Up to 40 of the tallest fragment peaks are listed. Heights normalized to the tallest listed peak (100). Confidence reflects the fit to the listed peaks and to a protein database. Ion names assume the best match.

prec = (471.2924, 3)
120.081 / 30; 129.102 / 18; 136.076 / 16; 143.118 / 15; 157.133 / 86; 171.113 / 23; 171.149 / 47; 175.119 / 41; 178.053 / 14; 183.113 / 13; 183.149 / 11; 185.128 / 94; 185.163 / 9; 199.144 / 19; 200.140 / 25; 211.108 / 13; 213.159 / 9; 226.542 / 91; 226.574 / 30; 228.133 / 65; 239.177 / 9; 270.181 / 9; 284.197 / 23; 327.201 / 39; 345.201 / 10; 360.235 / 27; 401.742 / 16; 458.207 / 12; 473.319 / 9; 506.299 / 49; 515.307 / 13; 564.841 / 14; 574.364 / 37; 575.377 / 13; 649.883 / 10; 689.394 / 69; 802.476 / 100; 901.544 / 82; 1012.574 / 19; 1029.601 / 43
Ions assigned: 175.119 (y_1 +R), 360.235 (y_3 +GK), 473.319 (y_4 +I), 574.364 (y_5 +T), 689.394 (y_6 +D), 345.201 (y_6++), 802.476 (y_7 +L), 401.742 (y_7++), 901.544 (y_8 +V), 1029.601 (y_9 +Q), 515.307 (y_9++), 564.841 (y_10++ +V), 185.128 (b_2 +LA), 284.197 (b_3 +V), 1012.574 (y_9-NH3), 506.299 (y_9-H2O++), 157.133 (a_2), 143.118 (internal AV-CO), 171.113 (internal AV), 171.149 (internal VV-CO), 185.163 (internal VL-CO), 199.144 (internal VV), 200.140 (internal VQ-CO), 213.159 (internal VL), 228.133 (internal VQ), 270.181 (internal AVV), 327.201 (internal VVQ)
First choice: LAVVQVLDTIGKR
Certainty: almost certain
PTMs: none
Mass error: -0.3 ppm
Share of listed intensity explained: 78%
Protein: HEAT repeat-containing protein (Ferpe_1712, H9UE25)
Taxon: Fervidobacterium pennivorans
Measured neutral mass: 1410.855 Da

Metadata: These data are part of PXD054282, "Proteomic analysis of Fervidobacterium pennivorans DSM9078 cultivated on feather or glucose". Taxonomy: Fervidobacterium pennivorans DSM 9078. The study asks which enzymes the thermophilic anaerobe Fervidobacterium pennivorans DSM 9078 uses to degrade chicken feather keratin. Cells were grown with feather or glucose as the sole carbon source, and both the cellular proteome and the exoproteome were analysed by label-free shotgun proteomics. The sample: strain: DSM 9078; genome: CP003260. Proteins were subjected to digestion with trypsin. MS used: Orbitrap Exploris 480.